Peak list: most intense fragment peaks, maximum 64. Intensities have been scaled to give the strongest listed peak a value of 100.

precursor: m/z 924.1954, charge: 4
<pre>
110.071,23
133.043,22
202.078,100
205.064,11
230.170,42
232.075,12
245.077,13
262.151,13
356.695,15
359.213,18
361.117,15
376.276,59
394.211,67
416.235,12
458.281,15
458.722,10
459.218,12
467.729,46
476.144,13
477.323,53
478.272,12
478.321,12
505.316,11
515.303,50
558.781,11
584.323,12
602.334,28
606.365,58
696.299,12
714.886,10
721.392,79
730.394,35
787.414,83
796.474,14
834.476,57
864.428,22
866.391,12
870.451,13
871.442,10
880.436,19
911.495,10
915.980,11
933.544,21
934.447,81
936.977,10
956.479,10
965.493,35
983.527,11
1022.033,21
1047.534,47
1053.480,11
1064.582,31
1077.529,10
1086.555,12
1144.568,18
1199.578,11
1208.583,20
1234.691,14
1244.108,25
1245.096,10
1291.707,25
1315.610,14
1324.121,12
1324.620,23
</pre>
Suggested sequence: [TMT6plex]-GEVSQGM[Oxidation]IC[Carbamidomethyl]AEDELGLSEDHGGIMVLDETK[TMT6plex]
Probability correct: 99%
Also possible: none
Mods: a TMT 6/10/11-plex tag on the N-terminus, oxidation on M7, carbamidomethylation on C9 and a TMT 6/10/11-plex tag on K30 | Molecular formula: C148[13C]8H255N37[15N]2O57S3 | Theoretical neutral mass: 3692.7625 Da | Precursor error: -2.7 ppm | Bond coverage: 24 of 29 | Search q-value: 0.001 | Measured neutral mass: 3692.752 Da
Peak annotations: imm. H = 110.07; imm. C(cam) = 133.04; internal GM[Oxidation] = 205.06; whole tag = 230.17; internal C[Carbamidomethyl]A = 232.08; internal ED = 245.08; internal C[Carbamidomethyl]AE = 361.12; y1 = 376.28; b2 = 416.24; internal C[Carbamidomethyl]AED = 476.14; y2 = 477.32; b3 = 515.30; b4-H2O = 584.32; b4 = 602.33; y3 = 606.37; y11 2+ = 714.89; y4 = 721.39; b5 = 730.39; b6 = 787.41; y5 = 834.48; b7-CH4SO = 870.45; y14-H2O 2+ = 871.44; y14 2+ = 880.44; y6 = 933.54; b7 = 934.45; y15 2+ = 936.98; y16-H2O 2+ = 956.48; y16 2+ = 965.49; y17 2+ = 1022.03; b8 = 1047.53; y7 = 1064.58; y18 2+ = 1086.56; y20-H2O 2+ = 1199.58; y20 2+ = 1208.58; y9 = 1234.69; y21 2+ = 1244.11; y10 = 1291.71; b23 2+ = 1315.61; y22 2+ = 1324.12; y22 2+ M+1 = 1324.62

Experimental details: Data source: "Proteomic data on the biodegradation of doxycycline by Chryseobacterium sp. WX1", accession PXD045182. Taxonomy: Chryseobacterium sp. P567. Proteins were digested with trypsin. Data were collected with HCD fragmentation on Orbitrap Exploris 480.